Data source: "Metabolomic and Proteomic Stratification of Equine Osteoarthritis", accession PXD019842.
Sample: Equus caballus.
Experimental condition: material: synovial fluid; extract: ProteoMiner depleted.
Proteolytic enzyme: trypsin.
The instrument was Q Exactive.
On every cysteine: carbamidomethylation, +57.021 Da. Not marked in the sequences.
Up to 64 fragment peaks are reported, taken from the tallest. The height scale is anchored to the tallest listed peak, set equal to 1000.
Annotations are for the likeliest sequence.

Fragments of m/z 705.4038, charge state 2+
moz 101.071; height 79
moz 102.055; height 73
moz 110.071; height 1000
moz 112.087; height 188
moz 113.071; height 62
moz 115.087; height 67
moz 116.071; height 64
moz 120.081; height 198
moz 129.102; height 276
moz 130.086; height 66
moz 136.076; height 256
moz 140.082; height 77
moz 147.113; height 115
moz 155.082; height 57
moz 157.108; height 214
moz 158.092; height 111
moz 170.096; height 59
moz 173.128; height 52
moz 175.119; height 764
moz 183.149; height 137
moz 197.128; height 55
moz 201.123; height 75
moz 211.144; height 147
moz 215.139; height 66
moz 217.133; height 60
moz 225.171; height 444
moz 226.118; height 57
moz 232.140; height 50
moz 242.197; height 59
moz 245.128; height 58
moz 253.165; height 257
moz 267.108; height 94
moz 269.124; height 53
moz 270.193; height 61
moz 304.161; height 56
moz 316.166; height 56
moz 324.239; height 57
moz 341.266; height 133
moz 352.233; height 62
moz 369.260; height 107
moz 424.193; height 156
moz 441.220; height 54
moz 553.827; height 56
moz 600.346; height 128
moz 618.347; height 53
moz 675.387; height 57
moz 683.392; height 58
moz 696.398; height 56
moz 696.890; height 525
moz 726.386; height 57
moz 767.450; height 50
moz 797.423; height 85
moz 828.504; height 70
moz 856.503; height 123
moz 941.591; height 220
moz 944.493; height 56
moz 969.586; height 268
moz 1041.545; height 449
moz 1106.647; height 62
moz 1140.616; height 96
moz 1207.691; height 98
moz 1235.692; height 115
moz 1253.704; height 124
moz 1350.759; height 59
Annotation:
m/z 175.119: y1
m/z 304.161: y2
m/z 441.220: y3
m/z 726.386: y6
m/z 797.423: y7
m/z 944.493: y8
m/z 1041.545: y9
m/z 1140.616: y10
m/z 1253.704: y11
m/z 270.193: b2
m/z 369.260: b3
m/z 856.503: b8
m/z 969.586: b9
m/z 1106.647: b10
m/z 553.827: b10²⁺
m/z 1235.692: b11
m/z 618.347: b11²⁺
m/z 157.108: y1-H2O
m/z 158.092: y1-NH3
m/z 424.193: y3-NH3
m/z 253.165: b2-NH3
m/z 352.233: b3-NH3
m/z 767.450: b7-H2O
m/z 242.197: a2
m/z 341.266: a3
m/z 828.504: a8
m/z 941.591: a9
m/z 1207.691: a11
m/z 696.398: parent-H2O²⁺
m/z 696.890: parent-NH3²⁺
m/z 197.128: int(VP)
m/z 217.133: int(PF-CO)
m/z 245.128: int(PF)
m/z 267.108: int(HE)
m/z 316.166: int(PFA)
m/z 102.055: immonium E
m/z 110.071: immonium H
m/z 112.087: immonium R-NH3
m/z 120.081: immonium F
Call: RLVPFATALHER
Confidence: high
Mass error: -0.6 ppm
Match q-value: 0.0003
Source protein: Apolipoprotein A-IV (APOA4, F6RZ27)
Residues: 82-93
Precursor neutral mass: 1408.793 Da
Stretches of unproven order: T7-A8